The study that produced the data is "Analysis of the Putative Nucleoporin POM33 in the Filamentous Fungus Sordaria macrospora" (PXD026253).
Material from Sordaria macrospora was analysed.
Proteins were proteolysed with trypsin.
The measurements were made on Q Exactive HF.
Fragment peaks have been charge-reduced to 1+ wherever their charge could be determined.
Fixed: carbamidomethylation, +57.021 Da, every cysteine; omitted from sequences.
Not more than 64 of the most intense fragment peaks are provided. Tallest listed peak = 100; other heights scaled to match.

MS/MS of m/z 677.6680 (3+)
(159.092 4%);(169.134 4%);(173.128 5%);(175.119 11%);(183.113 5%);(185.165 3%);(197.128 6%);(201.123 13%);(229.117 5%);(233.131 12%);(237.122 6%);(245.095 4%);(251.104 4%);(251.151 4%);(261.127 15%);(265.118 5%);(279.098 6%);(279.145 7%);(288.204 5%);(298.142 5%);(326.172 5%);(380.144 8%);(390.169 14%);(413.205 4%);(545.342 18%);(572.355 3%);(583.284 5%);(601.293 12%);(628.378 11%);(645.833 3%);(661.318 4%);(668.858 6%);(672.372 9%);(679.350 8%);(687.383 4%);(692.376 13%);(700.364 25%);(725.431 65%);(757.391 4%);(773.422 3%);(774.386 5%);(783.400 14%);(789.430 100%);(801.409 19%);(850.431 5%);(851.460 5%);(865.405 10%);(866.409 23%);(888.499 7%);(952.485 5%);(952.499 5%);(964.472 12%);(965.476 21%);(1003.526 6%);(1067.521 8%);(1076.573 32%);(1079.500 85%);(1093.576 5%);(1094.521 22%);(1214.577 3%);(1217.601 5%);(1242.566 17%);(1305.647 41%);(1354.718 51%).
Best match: DRDLTVTYDYPM(ox)SAVLR (confident, 99%)
PTMs: oxidation on M12; Calculated mass: 2029.9779 Da; Intensity explained: 60%; Bonds covered: 10 of 16; Protein match: Dolichyl-diphosphooligosaccharide--protein glycosyltransferase subunit 1 (SMACR_05819, A0A8S8ZKJ2); Protein positions: 456-472; Measured neutral mass: 2029.982 Da; Order taken from the database: D1-T5, S13-V15
Explained peaks:
(159.092 4%) [unknown];(169.134 4%) [unknown];(173.128 5%) [TV-CO internal];(175.119 11%) [y1+];(183.113 5%) [TV-H2O internal];(185.165 3%) [unknown];(197.128 6%) [unknown];(201.123 13%) [TV internal];(229.117 5%) [DL internal];(233.131 12%) [unknown];(237.122 6%) [TY-CO internal];(245.095 4%) [PM(ox) internal];(251.104 4%) [YD-CO internal];(251.151 4%) [unknown];(261.127 15%) [unknown];(265.118 5%) [TY internal];(279.098 6%) [YD internal];(279.145 7%) [unknown];(288.204 5%) [y2+];(298.142 5%) [unknown];(326.172 5%) [unknown];(380.144 8%) [TYD internal];(390.169 14%) [unknown];(413.205 4%) [unknown];(545.342 18%) [y5+];(572.355 3%) [unknown];(583.284 5%) [b5-H2O+];(601.293 12%) [b5+];(628.378 11%) [y6-CH4SO+];(645.833 3%) [unknown];(661.318 4%) [unknown];(668.858 6%) [unknown];(672.372 9%) [a6+];(679.350 8%) [unknown];(687.383 4%) [unknown];(692.376 13%) [y6+];(700.364 25%) [b6+];(725.431 65%) [y7-CH4SO+];(757.391 4%) [unknown];(773.422 3%) [a7+];(774.386 5%) [unknown];(783.400 14%) [b7-H2O+];(789.430 100%) [y7+];(801.409 19%) [b7+];(850.431 5%) [unknown];(851.460 5%) [unknown];(865.405 10%) [unknown];(866.409 23%) [unknown];(888.499 7%) [y8-CH4SO+];(952.485 5%) [unknown];(952.499 5%) [y8+];(964.472 12%) [b8+];(965.476 21%) [unknown];(1003.526 6%) [y9-CH4SO+];(1067.521 8%) [y9+];(1076.573 32%) [unknown];(1079.500 85%) [b9+];(1093.576 5%) [unknown];(1094.521 22%) [unknown];(1214.577 3%) [a10+];(1217.601 5%) [unknown];(1242.566 17%) [b10+];(1305.647 41%) [unknown];(1354.718 51%) [unknown].